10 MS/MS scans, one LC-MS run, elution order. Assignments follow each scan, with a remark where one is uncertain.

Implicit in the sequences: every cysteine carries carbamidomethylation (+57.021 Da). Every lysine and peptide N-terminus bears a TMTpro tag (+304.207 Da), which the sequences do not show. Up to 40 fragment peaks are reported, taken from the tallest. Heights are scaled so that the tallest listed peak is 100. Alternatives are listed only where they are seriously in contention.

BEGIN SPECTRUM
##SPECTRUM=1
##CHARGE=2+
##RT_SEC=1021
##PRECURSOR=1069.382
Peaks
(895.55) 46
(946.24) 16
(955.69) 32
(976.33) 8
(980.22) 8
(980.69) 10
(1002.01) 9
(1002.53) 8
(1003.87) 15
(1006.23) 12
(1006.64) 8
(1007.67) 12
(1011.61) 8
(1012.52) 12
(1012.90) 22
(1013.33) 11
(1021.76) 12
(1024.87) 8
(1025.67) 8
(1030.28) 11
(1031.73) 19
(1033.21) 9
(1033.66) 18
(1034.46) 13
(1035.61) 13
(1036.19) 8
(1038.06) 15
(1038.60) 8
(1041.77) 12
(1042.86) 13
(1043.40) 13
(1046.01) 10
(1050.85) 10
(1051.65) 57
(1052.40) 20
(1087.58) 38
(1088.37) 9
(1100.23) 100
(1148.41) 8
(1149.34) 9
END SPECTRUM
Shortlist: no confident match

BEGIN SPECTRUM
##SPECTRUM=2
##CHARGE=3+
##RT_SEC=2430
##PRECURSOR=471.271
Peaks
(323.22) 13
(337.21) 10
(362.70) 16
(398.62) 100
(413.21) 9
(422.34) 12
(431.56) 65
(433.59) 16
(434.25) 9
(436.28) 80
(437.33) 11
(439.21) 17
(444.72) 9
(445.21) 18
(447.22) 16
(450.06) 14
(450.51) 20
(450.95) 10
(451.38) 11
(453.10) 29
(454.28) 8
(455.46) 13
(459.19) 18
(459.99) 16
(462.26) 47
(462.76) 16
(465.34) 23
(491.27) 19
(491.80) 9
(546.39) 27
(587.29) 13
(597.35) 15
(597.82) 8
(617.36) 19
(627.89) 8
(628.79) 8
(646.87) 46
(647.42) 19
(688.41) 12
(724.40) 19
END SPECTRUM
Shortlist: none found

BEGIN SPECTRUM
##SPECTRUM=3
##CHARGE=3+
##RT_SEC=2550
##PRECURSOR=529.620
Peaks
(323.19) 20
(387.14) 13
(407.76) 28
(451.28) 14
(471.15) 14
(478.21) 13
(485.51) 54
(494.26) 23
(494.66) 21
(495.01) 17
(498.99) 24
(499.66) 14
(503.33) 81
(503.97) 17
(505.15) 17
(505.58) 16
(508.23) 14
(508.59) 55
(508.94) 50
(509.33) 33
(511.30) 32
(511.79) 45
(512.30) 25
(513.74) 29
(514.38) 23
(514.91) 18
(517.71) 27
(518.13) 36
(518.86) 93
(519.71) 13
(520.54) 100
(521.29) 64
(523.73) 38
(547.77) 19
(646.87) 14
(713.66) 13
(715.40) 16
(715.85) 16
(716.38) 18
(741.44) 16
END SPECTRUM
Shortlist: no peptide assigned

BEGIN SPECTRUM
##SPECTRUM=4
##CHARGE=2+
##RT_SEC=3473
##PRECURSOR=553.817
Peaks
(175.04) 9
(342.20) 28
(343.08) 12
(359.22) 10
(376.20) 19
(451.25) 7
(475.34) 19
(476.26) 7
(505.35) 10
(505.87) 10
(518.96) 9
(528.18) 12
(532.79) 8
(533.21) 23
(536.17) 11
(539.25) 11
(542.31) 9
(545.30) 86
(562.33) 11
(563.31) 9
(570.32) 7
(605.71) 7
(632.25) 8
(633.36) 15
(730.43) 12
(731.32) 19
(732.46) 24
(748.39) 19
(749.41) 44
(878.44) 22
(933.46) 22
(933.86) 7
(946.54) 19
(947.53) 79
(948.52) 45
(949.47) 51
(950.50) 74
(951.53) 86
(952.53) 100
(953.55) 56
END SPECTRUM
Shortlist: no reliable match

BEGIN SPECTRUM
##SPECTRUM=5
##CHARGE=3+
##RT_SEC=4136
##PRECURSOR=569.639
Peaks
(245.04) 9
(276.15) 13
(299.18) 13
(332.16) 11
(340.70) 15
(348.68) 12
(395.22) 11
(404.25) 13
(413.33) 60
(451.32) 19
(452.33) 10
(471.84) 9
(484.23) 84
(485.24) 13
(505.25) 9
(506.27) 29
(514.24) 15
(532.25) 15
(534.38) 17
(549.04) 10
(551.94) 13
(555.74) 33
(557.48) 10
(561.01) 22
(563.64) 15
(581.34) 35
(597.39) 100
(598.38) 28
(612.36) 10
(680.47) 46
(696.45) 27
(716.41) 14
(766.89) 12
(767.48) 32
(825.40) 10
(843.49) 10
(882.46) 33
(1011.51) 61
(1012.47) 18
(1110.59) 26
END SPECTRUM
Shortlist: not identified

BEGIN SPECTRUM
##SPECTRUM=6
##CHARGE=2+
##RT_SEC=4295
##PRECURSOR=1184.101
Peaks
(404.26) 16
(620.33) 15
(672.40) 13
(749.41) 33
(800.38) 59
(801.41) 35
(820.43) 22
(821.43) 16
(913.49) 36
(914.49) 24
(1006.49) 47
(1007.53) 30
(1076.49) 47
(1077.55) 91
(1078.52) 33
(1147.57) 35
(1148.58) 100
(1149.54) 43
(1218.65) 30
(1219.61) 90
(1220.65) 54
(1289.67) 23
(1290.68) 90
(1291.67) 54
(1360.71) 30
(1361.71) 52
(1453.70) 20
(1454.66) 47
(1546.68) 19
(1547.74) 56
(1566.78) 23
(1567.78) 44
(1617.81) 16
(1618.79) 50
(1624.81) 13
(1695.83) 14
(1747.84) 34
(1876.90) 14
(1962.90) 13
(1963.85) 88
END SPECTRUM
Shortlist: no peptide assigned

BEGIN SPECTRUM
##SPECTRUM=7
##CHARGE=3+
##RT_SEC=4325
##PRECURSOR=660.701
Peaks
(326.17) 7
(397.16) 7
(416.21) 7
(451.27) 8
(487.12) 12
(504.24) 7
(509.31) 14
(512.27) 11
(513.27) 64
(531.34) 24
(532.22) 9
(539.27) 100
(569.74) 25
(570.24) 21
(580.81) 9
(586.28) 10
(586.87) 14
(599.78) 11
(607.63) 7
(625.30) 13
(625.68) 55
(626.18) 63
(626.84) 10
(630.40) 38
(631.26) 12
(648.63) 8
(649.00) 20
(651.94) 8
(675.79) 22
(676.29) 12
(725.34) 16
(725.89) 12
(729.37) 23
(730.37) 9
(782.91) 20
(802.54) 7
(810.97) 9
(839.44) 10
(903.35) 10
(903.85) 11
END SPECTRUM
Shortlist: none found

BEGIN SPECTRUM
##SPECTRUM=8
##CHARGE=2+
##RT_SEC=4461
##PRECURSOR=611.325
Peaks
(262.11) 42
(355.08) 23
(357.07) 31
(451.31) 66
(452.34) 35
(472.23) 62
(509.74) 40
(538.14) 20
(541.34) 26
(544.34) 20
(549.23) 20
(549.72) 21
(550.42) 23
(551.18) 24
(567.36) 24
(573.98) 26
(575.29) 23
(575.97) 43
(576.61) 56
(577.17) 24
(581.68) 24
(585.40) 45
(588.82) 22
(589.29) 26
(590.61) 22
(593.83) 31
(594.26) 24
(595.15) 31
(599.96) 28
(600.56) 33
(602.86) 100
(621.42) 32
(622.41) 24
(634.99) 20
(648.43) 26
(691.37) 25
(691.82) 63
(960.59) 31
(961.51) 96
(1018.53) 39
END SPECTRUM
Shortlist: unknown

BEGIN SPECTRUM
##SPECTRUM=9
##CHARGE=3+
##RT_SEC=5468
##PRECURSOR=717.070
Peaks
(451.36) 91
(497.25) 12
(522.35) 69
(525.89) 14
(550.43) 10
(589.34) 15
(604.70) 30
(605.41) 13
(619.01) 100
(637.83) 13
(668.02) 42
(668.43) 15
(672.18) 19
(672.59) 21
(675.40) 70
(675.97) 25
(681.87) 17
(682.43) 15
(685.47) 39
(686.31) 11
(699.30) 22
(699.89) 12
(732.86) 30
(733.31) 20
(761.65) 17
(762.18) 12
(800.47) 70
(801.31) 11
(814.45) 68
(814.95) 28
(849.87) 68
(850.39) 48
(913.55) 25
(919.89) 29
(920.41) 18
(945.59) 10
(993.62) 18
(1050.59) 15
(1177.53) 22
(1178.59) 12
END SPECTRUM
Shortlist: none found

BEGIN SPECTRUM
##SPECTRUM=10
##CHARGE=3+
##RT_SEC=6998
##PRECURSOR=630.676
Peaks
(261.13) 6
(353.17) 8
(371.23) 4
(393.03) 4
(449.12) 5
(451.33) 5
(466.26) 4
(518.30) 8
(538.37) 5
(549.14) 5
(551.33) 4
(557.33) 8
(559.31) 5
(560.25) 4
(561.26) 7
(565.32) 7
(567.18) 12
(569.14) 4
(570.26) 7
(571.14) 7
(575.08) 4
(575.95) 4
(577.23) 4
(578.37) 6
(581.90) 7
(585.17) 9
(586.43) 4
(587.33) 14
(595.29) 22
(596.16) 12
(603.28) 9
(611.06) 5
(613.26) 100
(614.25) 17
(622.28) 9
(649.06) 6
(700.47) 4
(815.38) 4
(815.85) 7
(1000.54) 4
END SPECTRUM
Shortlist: no peptide assigned

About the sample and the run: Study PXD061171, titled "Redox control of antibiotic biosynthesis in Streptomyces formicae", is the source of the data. The sample derives from Streptomyces formicae. Cleaved with trypsin. Run on Orbitrap Eclipse, fragmented with CID. Expect fragment mass errors of up to 0.5 m/z.